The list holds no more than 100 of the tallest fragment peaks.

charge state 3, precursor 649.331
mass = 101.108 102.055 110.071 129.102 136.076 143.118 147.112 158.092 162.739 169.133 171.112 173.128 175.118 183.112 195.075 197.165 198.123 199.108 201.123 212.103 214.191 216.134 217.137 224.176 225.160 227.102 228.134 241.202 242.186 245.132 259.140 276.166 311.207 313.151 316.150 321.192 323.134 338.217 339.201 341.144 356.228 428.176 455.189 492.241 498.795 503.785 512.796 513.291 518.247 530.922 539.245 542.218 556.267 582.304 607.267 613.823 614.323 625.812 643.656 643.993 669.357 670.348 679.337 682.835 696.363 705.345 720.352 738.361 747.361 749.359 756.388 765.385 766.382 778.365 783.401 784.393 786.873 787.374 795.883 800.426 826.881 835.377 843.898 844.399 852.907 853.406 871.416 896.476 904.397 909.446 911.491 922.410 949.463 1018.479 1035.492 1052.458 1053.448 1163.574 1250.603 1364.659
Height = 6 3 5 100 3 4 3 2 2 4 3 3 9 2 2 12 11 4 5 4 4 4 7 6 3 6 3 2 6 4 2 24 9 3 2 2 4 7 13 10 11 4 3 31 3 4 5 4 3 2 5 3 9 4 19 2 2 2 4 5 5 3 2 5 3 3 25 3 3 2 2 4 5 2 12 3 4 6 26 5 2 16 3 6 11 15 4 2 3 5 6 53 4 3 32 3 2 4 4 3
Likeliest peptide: KINPENSKLSDLDSETR (secure)
PTMs: none
Chemical formula: C80H136N24O32
Calculated mass: 1944.9752 Da
Intensity explained: 69%
Backbone bonds with an ion: 15 of 16
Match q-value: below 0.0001
Protein: Nuclear migration protein nudC (NUDC, Q9Y266)
Position in protein: 268-284
Organism: Homo sapiens
Observed mass: 1944.971 Da
Order not shown by the fragments: S14-E15
Ion assignments: 175.118 y1+ +R, 276.166 y2+ +T, 492.241 y4+ +SE, 607.267 y5+ +D, 720.352 y6+ +L, 835.377 y7+ +D, 922.410 y8+ +S, 1035.492 y9+ +L, 518.247 y9++, 1163.574 y10+ +K, 582.304 y10++, 625.812 y11++ +S, 1364.659 y12+ +N, 682.835 y12++, 747.361 y13++ +E, 795.883 y14++ +P, 530.922 y14+++, 852.907 y15++ +N, 909.446 y16++ +I, 242.186 b2+ +KI, 356.228 b3+ +N, 696.363 b6+ +PEN, 783.401 b7+ +S, 911.491 b8+ +K, 512.796 b9++ +L, 613.823 b11++ +SD, 158.092 y1-NH3+, 259.140 y2-NH3+, 904.397 y8-H2O+, 1018.479 y9-NH3+, 738.361 y13-H2O++, 786.873 y14-H2O++, 787.374 y14-NH3++, 843.898 y15-H2O++, 844.399 y15-NH3++, 224.176 b2-H2O+, 225.160 b2-NH3+, 338.217 b3-H2O+, 339.201 b3-NH3+, 679.337 b6-NH3+, 765.385 b7-H2O+, 766.382 b7-NH3+, 503.785 b9-H2O++, 101.108 a1+, 214.191 a2+, 643.656 precursor-NH3+++, 173.128 internal LS-CO, 183.112 internal LS-H2O, 198.123 internal SK-H2O, 199.108 internal PE-CO, 201.123 internal LS, 212.103 internal NP, 216.134 internal SK, 227.102 internal PE, 228.134 internal IN, 316.150 internal LSD, 323.134 internal NPE-H2O, 341.144 internal NPE, 428.176 internal PENS, 455.189 internal NPEN, 669.357 internal PENSKL, 102.055 E immonium, 614.323 b11++ iso1, 643.993 precursor-NH3+++ iso1, 853.406 y15++ iso1

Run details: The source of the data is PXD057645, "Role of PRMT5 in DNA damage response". Sample organism: Homo sapiens. Enzymatic digestion was performed using trypsin. Fragment spectra were generated by HCD and measured on Orbitrap Exploris 240.